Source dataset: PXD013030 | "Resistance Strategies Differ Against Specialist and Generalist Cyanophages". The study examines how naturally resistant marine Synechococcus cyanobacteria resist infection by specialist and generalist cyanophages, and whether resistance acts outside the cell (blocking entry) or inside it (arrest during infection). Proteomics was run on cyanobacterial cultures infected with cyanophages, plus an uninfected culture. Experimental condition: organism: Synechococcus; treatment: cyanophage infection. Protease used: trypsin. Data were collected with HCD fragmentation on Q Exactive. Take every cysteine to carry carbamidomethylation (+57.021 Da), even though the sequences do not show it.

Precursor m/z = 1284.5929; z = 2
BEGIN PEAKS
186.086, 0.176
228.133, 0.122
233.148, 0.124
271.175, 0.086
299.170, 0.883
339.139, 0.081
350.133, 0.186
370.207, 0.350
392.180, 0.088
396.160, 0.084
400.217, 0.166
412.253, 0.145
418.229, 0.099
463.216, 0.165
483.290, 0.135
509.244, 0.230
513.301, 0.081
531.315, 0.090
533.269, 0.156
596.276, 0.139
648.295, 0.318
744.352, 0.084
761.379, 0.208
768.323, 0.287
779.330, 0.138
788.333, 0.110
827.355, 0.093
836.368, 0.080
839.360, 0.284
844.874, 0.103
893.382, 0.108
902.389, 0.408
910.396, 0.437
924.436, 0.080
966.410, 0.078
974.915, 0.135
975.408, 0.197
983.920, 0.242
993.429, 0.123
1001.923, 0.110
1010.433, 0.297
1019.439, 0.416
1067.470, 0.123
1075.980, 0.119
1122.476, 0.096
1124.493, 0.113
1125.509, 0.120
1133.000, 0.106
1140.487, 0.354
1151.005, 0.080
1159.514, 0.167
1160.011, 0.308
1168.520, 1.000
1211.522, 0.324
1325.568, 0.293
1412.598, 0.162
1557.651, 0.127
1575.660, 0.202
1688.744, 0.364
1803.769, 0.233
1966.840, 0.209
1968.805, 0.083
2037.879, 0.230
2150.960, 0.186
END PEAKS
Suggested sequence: SNHGLSGDAATEANSYIDYAINALT (secure)
Modified residues: none | Formula: C109H166N30O42 | Precursor mass error: -2.5 ppm | Explained intensity: 87% | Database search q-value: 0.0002
Marked peaks:
* 186.086 = int. AN
* 228.133 = int. IN
* 233.148 = y2
* 299.170 = int. AIN
* 339.139 = b3
* 350.133 = int. DYA
* 370.207 = int. AINA
* 392.180 = int. YID
* 396.160 = b4
* 400.217 = y4-H2O
* 412.253 = int. INAL
* 418.229 = y4
* 463.216 = int. IDYA
* 509.244 = b5
* 513.301 = y5-H2O
* 531.315 = y5
* 596.276 = b6
* 768.323 = b8
* 779.330 = b16-H2O²⁺
* 788.333 = b16²⁺
* 836.368 = b17-NH3²⁺
* 839.360 = b9
* 844.874 = b17²⁺
* 902.389 = b18²⁺
* 910.396 = b10
* 974.915 = b19-H2O²⁺
* 975.408 = b19-NH3²⁺
* 983.920 = b19²⁺
* 993.429 = b11-H2O
* 1010.433 = b20-H2O²⁺
* 1019.439 = b20²⁺
* 1067.470 = b21-NH3²⁺
* 1075.980 = b21²⁺
* 1122.476 = b12-H2O
* 1124.493 = b22-NH3²⁺
* 1133.000 = b22²⁺
* 1140.487 = b12
* 1159.514 = b23-H2O²⁺
* 1160.011 = b23-NH3²⁺
* 1168.520 = b23²⁺
* 1211.522 = b13
* 1325.568 = b14
* 1412.598 = b15
* 1557.651 = b16-H2O
* 1575.660 = b16
* 1688.744 = b17
* 1803.769 = b18
* 1966.840 = b19
* 2037.879 = b20
* 2150.960 = b21